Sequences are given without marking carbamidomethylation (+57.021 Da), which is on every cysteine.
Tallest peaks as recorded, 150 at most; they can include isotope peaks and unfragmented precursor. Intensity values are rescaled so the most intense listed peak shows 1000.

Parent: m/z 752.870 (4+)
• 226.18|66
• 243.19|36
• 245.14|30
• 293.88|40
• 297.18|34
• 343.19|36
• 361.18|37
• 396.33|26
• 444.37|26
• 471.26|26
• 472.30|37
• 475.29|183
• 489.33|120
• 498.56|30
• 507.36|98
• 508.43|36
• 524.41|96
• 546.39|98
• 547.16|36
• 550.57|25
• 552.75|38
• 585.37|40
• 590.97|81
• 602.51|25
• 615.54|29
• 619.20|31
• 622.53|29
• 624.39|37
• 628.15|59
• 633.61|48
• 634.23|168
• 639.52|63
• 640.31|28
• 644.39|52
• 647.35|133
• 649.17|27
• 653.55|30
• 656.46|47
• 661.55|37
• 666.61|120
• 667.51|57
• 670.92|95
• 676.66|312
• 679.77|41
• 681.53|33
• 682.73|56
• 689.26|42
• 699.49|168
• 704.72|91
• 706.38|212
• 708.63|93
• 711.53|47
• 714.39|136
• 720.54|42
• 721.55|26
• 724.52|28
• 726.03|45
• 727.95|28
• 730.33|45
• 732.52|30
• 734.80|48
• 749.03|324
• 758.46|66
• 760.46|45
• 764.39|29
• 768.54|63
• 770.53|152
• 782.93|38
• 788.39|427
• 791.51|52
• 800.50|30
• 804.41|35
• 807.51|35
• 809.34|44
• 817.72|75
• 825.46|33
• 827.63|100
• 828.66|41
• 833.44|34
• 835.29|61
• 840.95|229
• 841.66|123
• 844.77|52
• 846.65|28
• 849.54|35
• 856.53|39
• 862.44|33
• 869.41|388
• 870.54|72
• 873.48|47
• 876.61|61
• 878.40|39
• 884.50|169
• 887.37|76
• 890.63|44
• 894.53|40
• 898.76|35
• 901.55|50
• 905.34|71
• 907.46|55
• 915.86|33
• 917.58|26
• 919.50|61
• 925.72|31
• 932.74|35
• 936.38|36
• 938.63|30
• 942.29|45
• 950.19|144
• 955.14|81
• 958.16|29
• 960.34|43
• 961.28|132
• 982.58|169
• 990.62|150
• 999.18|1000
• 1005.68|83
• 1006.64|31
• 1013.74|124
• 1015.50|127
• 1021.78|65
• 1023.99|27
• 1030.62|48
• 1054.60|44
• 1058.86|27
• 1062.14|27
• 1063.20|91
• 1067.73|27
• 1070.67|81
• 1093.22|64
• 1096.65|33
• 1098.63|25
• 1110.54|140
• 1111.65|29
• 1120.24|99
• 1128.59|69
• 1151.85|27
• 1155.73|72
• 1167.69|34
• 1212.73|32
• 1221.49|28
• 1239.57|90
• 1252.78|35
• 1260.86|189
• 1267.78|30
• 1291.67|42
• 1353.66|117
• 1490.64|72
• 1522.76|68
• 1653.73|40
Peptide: KCSIPLANKPFVYHNEQIYCAPCAK, 99%
Molecular formula: C134H206N36O37S3
Monoisotopic mass: 3007.4507 Da
Backbone bonds with an ion: 15 of 24
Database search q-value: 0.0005
Precursor neutral mass: 3007.451 Da
Stretches of unproven order: K1-I4, P5-L6, P10-V12, P22-K25
Identified fragments: y16²⁺ (999.18); y7 (869.41); b17³⁺ (676.66); y21³⁺ (840.95); y6 (706.38); y21²⁺ (1260.86); y4 (475.29); b8 (884.50); y8 (982.58); b6 (699.49); b7 (770.53); b16²⁺ (950.19); y9 (1110.54); b18³⁺ (714.39); b4 (489.33); y16³⁺ (666.61); y11 (1353.66); y13²⁺ (827.63); y18²⁺ (1120.24); y5 (546.39); y17²⁺ (1063.20); y10 (1239.57); b15³⁺ (590.97); b24³⁺ or y24-H2O³⁺ (955.14); b18²⁺ (1070.67); y7 13C (870.54); y12 (1490.64); y13 (1653.73); b4-NH3 (472.30); y3-NH3 (361.18); y9 13C (1111.65); b4-H2O (471.26)

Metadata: Sample: Pogona vitticeps. Digestion was done with trypsin. Measured on Orbitrap Fusion Lumos. MS2 resolution: low (0.5 m/z tolerance).